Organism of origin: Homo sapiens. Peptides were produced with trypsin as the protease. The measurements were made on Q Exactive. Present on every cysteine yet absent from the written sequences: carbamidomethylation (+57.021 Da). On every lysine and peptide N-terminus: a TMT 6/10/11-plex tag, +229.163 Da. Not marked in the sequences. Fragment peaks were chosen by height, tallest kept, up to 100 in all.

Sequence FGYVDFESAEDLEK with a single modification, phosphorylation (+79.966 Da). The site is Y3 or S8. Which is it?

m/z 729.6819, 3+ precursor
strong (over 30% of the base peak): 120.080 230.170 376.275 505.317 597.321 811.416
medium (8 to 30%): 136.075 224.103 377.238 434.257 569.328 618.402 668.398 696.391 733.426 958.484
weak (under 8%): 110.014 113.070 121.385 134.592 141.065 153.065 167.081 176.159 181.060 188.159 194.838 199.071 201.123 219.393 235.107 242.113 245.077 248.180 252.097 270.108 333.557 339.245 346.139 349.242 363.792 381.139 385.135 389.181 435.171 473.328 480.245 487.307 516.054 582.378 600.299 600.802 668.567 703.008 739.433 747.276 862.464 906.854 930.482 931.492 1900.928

The site is S8: FGYVDFES(+79.97)AEDLEK. b3+ at 597.321, b4+ at 696.391 and b5+ at 811.416 can be matched with the modification on S8, but not with it on Y3.

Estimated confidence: firm
Interpreted peaks:
376.275 y1+
505.317 y2+
618.402 y3+
733.426 y4+
862.464 y5+
377.238 b1+
434.257 b2+
597.321 b3+
696.391 b4+
811.416 b5+
958.484 b6+
487.307 y2-H2O+
349.242 a1+
569.328 a3+
668.398 a4+
245.077 int(ED)
120.080 immonium F
136.075 immonium Y
230.170 tag ion